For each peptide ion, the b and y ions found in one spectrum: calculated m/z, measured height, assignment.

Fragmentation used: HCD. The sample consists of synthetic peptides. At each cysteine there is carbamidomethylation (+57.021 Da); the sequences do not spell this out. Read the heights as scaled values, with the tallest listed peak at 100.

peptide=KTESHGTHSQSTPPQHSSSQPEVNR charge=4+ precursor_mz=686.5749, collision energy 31
[
388.230	14 y3
439.709	19 b8^2
483.225	14 b9^2
547.255	11 b10^2
570.773	37 y10^2
580.940	30 b16^3
609.951	27 b17^3
614.326	89 y5
641.295	19 b12^2
668.316	20 y18^3
683.329	21 y12^2
710.658	29 b20^3
731.855	100 y13^2
766.692	18 y21^3
782.379	18 y14^2
795.702	17 y22^3
802.377	86 b15^2
825.895	19 y15^2
829.416	27 y7
838.717	30 y23^3
872.399	71 y24^3
916.448	63 y8
933.440	22 y17^2
1003.480	62 y9
]

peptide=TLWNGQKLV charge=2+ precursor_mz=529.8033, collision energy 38
[
118.086	40 y1
215.139	100 b2
231.170	11 y2
359.265	31 y3
544.345	8 y5
658.388	17 y6
844.468	15 y7
]

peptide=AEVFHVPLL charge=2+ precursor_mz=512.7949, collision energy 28
[
132.102	56 y1
201.087	59 b2
245.186	11 y2
292.645	1 b5^2
300.155	7 b3
342.179	9 b6^2
342.239	22 y3
390.706	21 b7^2
412.755	3 y7^2
441.307	7 y4
578.366	5 y5
584.283	26 b5
683.351	100 b6
725.434	12 y6
780.404	17 b7
824.503	24 y7
893.488	49 b8
953.545	2 y8
]

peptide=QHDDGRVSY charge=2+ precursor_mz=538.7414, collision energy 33
[
182.081	13 y1
266.125	7 b2
269.113	9 y2
381.152	5 b3
448.204	22 b8^2
474.712	40 y8^2
581.304	55 y5
696.331	55 y6
811.358	100 y7
948.417	4 y8
]

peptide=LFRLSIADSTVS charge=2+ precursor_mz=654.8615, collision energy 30
[
106.050	7 y1
205.118	69 y2
261.160	5 b2
306.166	4 y3
365.734	4 b6^2
393.198	2 y4
401.253	8 b7^2
417.261	11 b3
458.766	71 b8^2
502.282	11 b9^2
508.225	1 y5
552.806	4 b10^2
617.377	17 b5
730.461	37 b6
801.498	43 b7
916.525	62 b8
1003.557	25 b9
1048.563	2 y10
1104.605	100 b10
1203.673	3 b11
]

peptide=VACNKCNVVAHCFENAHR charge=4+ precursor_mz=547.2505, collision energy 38
[
171.113	28 b2
175.119	58 y1
312.178	16 y2
331.143	5 b3
383.215	14 y3
424.181	8 b7^2
445.186	2 b4
467.203	7 y7^2
473.715	1 b8^2
497.258	38 y4
535.733	54 y8^2
571.251	25 y9^2
573.281	2 b5
581.272	2 y14^3
619.286	4 y15^3
620.786	21 y10^2
626.300	34 y5
627.298	10 b11^2
670.320	10 y11^2
672.630	4 y16^3
696.309	6 y17^3
727.341	8 y12^2
733.312	2 b6
773.369	63 y6
807.357	15 y13^2
847.355	15 b7
871.404	9 y14^2
928.426	6 y15^2
933.400	100 y7
946.423	8 b8
1070.458	31 y8
1141.496	38 y9
1240.564	13 y10
]

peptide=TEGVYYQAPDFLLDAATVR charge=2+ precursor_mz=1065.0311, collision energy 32
[
175.119	8 y1
231.098	20 b2
274.187	3 y2
288.119	44 b3
375.235	4 y3
387.187	18 b4
446.272	5 y4
517.309	43 y5
550.251	8 b5
632.336	10 y6
644.848	2 y12^2
713.314	2 b6
745.420	9 y7
858.504	7 y8
912.410	4 b8
1005.573	19 y9
1120.600	5 y10
1217.652	100 y11
1288.690	48 y12
1416.748	23 y13
1579.812	20 y14
1742.875	11 y15
]

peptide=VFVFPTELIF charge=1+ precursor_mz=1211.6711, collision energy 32
[
166.086	2 y1
247.144	100 b2
279.170	4 y2
346.213	43 b3
493.281	4 b4
590.334	2 b5
719.397	8 y6
820.424	3 b7
866.466	4 y7
933.508	7 b8
1046.592	2 b9
]

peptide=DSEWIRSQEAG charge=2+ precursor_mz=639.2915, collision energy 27
[
147.076	53 y2
203.066	34 b2
276.119	13 y3
332.109	60 b3
404.178	3 y4
437.706	2 b7^2
473.741	6 y8^2
491.210	8 y5
501.736	11 b8^2
518.188	48 b4
538.262	3 y9^2
566.257	52 b9^2
601.775	14 b10^2
631.272	15 b5
647.311	94 y6
760.395	100 y7
787.373	32 b6
874.405	10 b7
946.474	88 y8
1002.464	41 b8
1075.517	16 y9
1131.506	56 b9
]

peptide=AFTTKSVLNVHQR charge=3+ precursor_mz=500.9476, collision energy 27
[
175.119	4 y1
219.113	21 b2
220.622	7 y3^2
270.156	5 y4^2
303.178	11 y2
318.671	1 b6^2
320.160	4 b3
327.178	5 y5^2
383.720	7 y6^2
440.236	34 y3
476.770	11 y8^2
481.769	1 b9^2
531.303	1 b10^2
539.305	10 y4
540.817	22 y9^2
549.303	3 b5
591.341	29 y10^2
599.833	2 b11^2
636.335	3 b6
641.865	100 y11^2
653.348	21 y5
663.862	1 b12^2
715.399	12 y12^2
735.404	6 b7
766.432	10 y6
848.488	5 b8
865.500	4 y7
952.532	11 y8
962.531	6 b9
1061.599	1 b10
1080.627	2 y9
]

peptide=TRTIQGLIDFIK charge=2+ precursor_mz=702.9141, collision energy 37
[
147.113	29 y1
258.156	2 b2
260.197	13 y2
329.188	3 b6^2
359.204	2 b3
385.730	8 b7^2
407.265	9 y3
442.272	1 b8^2
472.288	4 b4
499.785	2 b9^2
522.292	5 y4
600.346	9 b5
635.376	2 y5
652.390	1 y11^2
657.368	16 b6
770.452	27 b7
805.482	2 y7
883.536	6 b8
933.540	1 y8
998.563	100 b9
1145.631	25 b10
1147.672	1 y10
1258.715	4 b11
]